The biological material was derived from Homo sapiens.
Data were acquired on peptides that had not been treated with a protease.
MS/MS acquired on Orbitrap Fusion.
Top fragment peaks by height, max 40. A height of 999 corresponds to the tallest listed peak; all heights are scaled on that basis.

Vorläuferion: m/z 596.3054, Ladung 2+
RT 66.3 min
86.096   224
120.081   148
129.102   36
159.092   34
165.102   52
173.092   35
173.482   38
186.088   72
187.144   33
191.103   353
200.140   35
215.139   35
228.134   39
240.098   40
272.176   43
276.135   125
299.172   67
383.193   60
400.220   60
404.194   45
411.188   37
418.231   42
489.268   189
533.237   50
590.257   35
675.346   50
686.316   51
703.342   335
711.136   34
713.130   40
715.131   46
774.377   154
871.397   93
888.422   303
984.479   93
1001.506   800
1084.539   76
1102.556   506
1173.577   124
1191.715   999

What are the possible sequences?
FQQEGIANITA
Certainty: near certain, 99%

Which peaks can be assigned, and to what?
| m/z | ion |
|---|---|
| 86.096 | immonium L/I |
| 120.081 | immonium F |
| 173.092 | y2-18 |
| 186.088 | int(AN) |
| 187.144 | int(IT-28) |
| 191.103 | y2 |
| 200.140 | int(NI-28) |
| 215.139 | int(IT) |
| 228.134 | int(NI) |
| 276.135 | b2 |
| 299.172 | int(IAN) |
| 400.220 | y4-18 |
| 404.194 | b3 |
| 418.231 | y4 |
| 489.268 | y5 |
| 533.237 | b4 |
| 590.257 | b5 |
| 675.346 | a6 |
| 686.316 | b6-17 |
| 703.342 | b6 |
| 774.377 | b7 |
| 871.397 | b8-17 |
| 888.422 | b8 |
| 984.479 | b9-17 |
| 1001.506 | b9 |
| 1084.539 | b10-18 |
| 1102.556 | b10 |

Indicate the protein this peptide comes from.
Spectrin alpha chain, non-erythrocytic 1 (SPTAN1, Q13813), residues 2028 to 2038.